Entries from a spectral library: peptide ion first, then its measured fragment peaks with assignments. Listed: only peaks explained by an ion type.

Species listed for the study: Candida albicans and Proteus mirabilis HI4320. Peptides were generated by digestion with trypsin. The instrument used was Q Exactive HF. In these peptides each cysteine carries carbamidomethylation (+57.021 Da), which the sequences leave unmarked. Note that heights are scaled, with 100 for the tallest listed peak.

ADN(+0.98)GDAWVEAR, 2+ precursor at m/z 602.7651
(1133.486 3) (y10+)
(1018.456 32) (y9+)
(1001.433 7) (y9-NH3+)
(903.429 34) (y8+)
(846.409 35) (y7+)
(731.382 74) (y6+)
(660.345 85) (y5+)
(643.321 5) (y5-NH3+)
(474.266 86) (y4+)
(474.146 7) (b5+)
(457.240 7) (y4-NH3+)
(456.137 6) (b5-H2O+)
(446.154 3) (a5+)
(415.194 5) (y7-NH3++)
(403.112 7) (internal-DN(+0.98)GD)
(375.198 51) (y3+)
(373.149 8) (internal-DAW)
(359.120 14) (b4+)
(358.171 6) (y3-NH3+)
(357.189 12) (y3-H2O+)
(341.110 6) (b4-H2O+)
(331.125 8) (a4+)
(288.083 52) (internal-DN(+0.98)G)
(258.124 11) (internal-AW)
(246.156 100) (y2+)
(244.092 3) (internal-GDA)
(231.061 9) (internal-DN(+0.98))
(230.129 4) (internal-AW-CO)
(229.129 11) (y2-NH3+)
(187.071 31) (b2+)
(175.119 53) (y1+)
(173.055 22) (internal-N(+0.98)G)
(159.092 30) (Imm-W)
(159.076 42) (a2+)
(158.093 16) (y1-NH3+)
(145.060 16) (internal-N(+0.98)G-CO)
ID confidence: near certain

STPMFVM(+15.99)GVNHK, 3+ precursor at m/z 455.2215
(947.465 11) (y8+)
(800.406 16) (y7+)
(736.409 20) (y7-CH4SO+)
(701.345 23) (y6+)
(637.341 37) (y6-CH4SO+)
(554.307 53) (y5+)
(537.278 12) (y5-NH3+)
(497.288 8) (y4+)
(475.237 22) (internal-PMFV)
(426.208 10) (y11+++)
(408.199 12) (internal-GVNH)
(398.215 43) (y3+)
(381.190 28) (y3-NH3+)
(378.185 8) (internal-MFV)
(376.169 65) (internal-PMF)
(351.173 8) (y6++)
(304.133 7) (internal-VM(+15.99)G)
(284.172 45) (y2+)
(266.160 36) (y2-H2O+)
(189.087 44) (b2+)
(161.092 100) (a2+)
(147.113 32) (y1+)
(130.087 31) (y1-NH3+)
(129.102 56) (y1-H2O+)
(120.081 83) (Imm-F)
ID confidence: near certain